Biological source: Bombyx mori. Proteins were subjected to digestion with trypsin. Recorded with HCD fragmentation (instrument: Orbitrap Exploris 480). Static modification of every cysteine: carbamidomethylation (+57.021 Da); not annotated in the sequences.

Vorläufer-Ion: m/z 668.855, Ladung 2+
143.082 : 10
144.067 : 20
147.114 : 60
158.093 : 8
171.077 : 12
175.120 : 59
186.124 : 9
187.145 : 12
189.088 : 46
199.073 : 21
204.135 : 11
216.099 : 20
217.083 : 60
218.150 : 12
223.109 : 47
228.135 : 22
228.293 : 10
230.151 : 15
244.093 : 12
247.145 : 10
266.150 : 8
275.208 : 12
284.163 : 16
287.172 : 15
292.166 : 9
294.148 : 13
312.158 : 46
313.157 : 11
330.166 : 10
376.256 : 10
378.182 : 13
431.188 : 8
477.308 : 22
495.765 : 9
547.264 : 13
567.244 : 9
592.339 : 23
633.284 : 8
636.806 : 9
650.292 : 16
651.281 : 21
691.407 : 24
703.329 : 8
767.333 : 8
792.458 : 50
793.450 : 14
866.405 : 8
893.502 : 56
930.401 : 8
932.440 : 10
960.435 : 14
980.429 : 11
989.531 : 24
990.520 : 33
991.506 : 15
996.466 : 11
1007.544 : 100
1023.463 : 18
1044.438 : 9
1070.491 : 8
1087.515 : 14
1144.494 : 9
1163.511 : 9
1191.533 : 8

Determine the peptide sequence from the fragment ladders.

The precursor at m/z 668.855 with charge 2+ has a neutral mass of 1335.695 Da.

The y ladder begins at 19.018 (water plus a proton) and is read from the C-terminus:
y1 147.114: +128.096 = K
y2 275.208: +128.094 = K
y3 376.256: +101.048 = T
y4 477.308: +101.052 = T
y5 592.339: +115.031 = D
y6 691.407: +99.068 = V
y7 792.458: +101.051 = T
y8 893.502: +101.044 = T
y9 1007.544: +114.042 = N
The last y ion falls 329.16 short of MH+, which corresponds to a stretch of undetermined residues

b ions read from the N-terminal end; the starting point is a proton (1.007):
b2 217.083: +216.076 = tentatively D + T, or E + S, order unknown
b3 330.166: +113.083 = L/I

So far the sequence reads [gap 216.076]LNTTVDTTKK, with masses in place of the unread parts. Each L may be isoleucine.

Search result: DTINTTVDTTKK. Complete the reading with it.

DT accounts for the 216.076 gap (calc. 216.075).
Whole peptide: calculated 1335.688 Da, measured 1335.695.

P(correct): 99%
Explained peaks: {"147.11": "y1", "189.09": "a2", "199.07": "b2-H2O", "216.10": "NT internal", "217.08": "b2", "228.14": "IN internal", "230.15": "TK internal", "275.21": "y2", "312.16": "b3-H2O", "330.17": "b3", "376.26": "y3", "477.31": "y4", "495.77": "y9-NH3(2+)", "592.34": "y5", "691.41": "y6", "792.46": "y7", "893.50": "y8", "989.53": "y9-H2O", "990.52": "y9-NH3", "1007.54": "y9"}